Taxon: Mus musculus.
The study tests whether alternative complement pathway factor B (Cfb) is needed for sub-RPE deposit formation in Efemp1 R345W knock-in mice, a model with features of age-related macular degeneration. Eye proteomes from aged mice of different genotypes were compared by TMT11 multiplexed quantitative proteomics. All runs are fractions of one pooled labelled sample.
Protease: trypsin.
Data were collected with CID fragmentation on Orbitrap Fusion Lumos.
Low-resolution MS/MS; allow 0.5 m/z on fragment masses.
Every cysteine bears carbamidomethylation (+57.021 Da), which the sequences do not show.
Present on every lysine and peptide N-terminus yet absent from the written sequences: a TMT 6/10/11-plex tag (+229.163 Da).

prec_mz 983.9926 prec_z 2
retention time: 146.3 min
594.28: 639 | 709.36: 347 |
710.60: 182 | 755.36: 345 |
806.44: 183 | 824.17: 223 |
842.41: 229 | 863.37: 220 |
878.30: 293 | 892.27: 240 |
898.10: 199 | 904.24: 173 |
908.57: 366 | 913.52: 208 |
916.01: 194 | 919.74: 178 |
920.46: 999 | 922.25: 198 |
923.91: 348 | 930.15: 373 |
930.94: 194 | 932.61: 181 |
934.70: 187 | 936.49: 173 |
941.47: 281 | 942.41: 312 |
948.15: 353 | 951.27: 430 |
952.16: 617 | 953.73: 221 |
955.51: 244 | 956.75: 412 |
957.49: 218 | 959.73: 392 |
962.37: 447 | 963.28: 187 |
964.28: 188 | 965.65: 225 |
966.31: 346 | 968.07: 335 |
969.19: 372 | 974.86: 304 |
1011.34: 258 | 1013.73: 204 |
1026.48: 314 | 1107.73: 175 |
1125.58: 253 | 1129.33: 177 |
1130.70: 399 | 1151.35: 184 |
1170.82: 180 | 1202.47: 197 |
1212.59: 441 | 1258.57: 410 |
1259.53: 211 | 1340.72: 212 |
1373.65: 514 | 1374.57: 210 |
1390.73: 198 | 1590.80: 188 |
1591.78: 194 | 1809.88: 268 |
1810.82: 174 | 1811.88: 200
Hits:
1) FSYQSVTTDDW(diox)K: 90%
Mods: dioxidation on W11
Precursor error: -1.0 ppm
Explained intensity: 29%
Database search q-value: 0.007
Source protein: Leukotriene A-4 hydrolase (Lta4h, P24527)
Protein positions: 415-426
Observed mass: 1965.971 Da
Explained peaks:
594.28: 639 [y2] | 709.36: 347 [y3] |
710.60: 182 [?] | 755.36: 345 [b4] |
806.44: 183 [y4-H2O] | 824.17: 223 [?] |
842.41: 229 [b5] | 863.37: 220 [?] |
878.30: 293 [?] | 892.27: 240 [?] |
898.10: 199 [?] | 904.24: 173 [?] |
908.57: 366 [?] | 913.52: 208 [a6] |
916.01: 194 [?] | 919.74: 178 [?] |
920.46: 999 [?] | 922.25: 198 [?] |
923.91: 348 [?] | 930.15: 373 [?] |
930.94: 194 [?] | 932.61: 181 [?] |
934.70: 187 [?] | 936.49: 173 [?] |
941.47: 281 [b6] | 942.41: 312 [?] |
948.15: 353 [?] | 951.27: 430 [?] |
952.16: 617 [?] | 953.73: 221 [?] |
955.51: 244 [?] | 956.75: 412 [?] |
957.49: 218 [?] | 959.73: 392 [?] |
962.37: 447 [?] | 963.28: 187 [?] |
964.28: 188 [?] | 965.65: 225 [?] |
966.31: 346 [?] | 968.07: 335 [?] |
969.19: 372 [?] | 974.86: 304 [precursor-H2O 2+] |
1011.34: 258 [?] | 1013.73: 204 [?] |
1026.48: 314 [y6] | 1107.73: 175 [?] |
1125.58: 253 [y7] | 1129.33: 177 [?] |
1130.70: 399 [?] | 1151.35: 184 [?] |
1170.82: 180 [?] | 1202.47: 197 [?] |
1212.59: 441 [y8] | 1258.57: 410 [b9] |
1259.53: 211 [b9 isotope] | 1340.72: 212 [y9] |
1373.65: 514 [b10] | 1374.57: 210 [b10 isotope] |
1390.73: 198 [?] | 1590.80: 188 [y11] |
1591.78: 194 [?] | 1809.88: 268 [?] |
1810.82: 174 [?] | 1811.88: 200 [?]